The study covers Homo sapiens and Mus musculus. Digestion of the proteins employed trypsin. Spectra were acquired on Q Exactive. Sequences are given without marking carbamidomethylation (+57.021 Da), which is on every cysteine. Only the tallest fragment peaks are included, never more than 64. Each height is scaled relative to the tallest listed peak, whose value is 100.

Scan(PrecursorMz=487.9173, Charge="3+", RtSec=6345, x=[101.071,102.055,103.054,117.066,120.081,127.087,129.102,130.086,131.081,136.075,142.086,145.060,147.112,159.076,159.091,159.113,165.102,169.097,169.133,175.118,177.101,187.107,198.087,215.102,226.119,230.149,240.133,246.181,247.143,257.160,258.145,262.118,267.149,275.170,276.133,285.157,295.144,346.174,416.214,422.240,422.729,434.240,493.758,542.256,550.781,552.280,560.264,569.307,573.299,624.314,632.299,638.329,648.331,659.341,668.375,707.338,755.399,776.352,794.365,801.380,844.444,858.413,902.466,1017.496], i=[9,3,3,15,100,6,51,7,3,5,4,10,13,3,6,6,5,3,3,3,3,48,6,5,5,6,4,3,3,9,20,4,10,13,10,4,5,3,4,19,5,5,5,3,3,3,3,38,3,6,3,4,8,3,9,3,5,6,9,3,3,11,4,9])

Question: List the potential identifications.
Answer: GSATKDFSVFFQK (near certain, 99%)

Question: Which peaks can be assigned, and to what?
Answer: 101.071 is imm. Q, 117.066 is a(2), 120.081 is imm. F, 129.102 is y(1)-18, 130.086 is y(1)-17, 131.081 is int(SA-28), 145.060 is b(2), 147.112 is y(1), 159.076 is int(SA), 159.113 is int(SV-28), 169.097 is int(SV-18), 187.107 is int(SV), 198.087 is b(3)-18, 230.149 is int(TK), 247.143 is int(VF), 257.160 is y(2)-18, 258.145 is y(2)-17, 267.149 is int(FF-28), 275.170 is y(2), 276.133 is int(FQ), 285.157 is y(4)^2, 295.144 is int(FF), 416.214 is int(ATKD), 422.240 is y(3), 542.256 is b(6)-18, 552.280 is y(4)-17, 560.264 is b(6), 569.307 is y(4), 573.299 is y(9)^2, 659.341 is y(11)^2, 668.375 is y(5), 707.338 is b(7), 755.399 is y(6), 776.352 is b(8)-18, 794.365 is b(8), 902.466 is y(7), 1017.496 is y(8)

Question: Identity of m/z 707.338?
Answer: For m/z 707.338, the assignment is b(7): the first 7 residues (GSATKDF), charge 1+.

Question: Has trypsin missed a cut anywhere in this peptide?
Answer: 1 left uncut: after K5.

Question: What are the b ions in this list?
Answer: b2, b6, b7 and b8.